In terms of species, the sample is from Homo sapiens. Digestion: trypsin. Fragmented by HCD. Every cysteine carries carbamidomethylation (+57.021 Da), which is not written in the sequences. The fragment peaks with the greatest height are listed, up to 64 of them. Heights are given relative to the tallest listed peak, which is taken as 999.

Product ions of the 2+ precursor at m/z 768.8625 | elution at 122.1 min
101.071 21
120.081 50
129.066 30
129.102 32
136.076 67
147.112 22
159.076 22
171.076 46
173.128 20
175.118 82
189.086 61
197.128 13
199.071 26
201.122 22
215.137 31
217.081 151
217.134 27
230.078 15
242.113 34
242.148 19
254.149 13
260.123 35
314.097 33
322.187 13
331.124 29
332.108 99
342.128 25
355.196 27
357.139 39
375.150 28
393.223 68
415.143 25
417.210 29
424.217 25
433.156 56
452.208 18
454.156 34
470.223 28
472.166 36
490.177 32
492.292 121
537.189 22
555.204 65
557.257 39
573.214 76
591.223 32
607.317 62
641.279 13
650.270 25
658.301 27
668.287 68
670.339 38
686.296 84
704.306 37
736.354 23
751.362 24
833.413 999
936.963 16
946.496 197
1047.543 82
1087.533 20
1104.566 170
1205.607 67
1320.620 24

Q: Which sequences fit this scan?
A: TDN(deam)TGTLPEDVAFR
How sure: 0.99

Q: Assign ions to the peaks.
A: 120.08 (immonium F) | 159.08 (internal TG) | 175.12 (y(1)) | 189.09 (a(2)) | 197.13 (internal TL-18) | 199.07 (b(2)-18) | 215.14 (internal TL) | 217.08 (b(2)) | 242.11 (internal TGT-18) | 260.12 (internal TGT) | 314.10 (b(3)-18) | 322.19 (y(2)) | 332.11 (b(3)) | 342.13 (internal PED) | 375.15 (internal N(deam)TGT) | 393.22 (y(3)) | 415.14 (b(4)-18) | 417.21 (y(7)^2) | 433.16 (b(4)) | 472.17 (b(5)-18) | 490.18 (b(5)) | 492.29 (y(4)) | 573.21 (b(6)-18) | 591.22 (b(6)) | 607.32 (y(5)) | 686.30 (b(7)-18) | 704.31 (b(7)) | 736.35 (y(6)) | 833.41 (y(7)) | 946.50 (y(8)) | 1047.54 (y(9)) | 1087.53 (y(10)-17) | 1104.57 (y(10)) | 1205.61 (y(11))

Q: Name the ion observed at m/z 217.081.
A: It is b(2) at m/z 217.081: the first 2 residues (TD), charge 1+.

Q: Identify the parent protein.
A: Acyl-coenzyme A diphosphatase NUDT19 (NUDT19, A8MXV4), residues 112 to 125.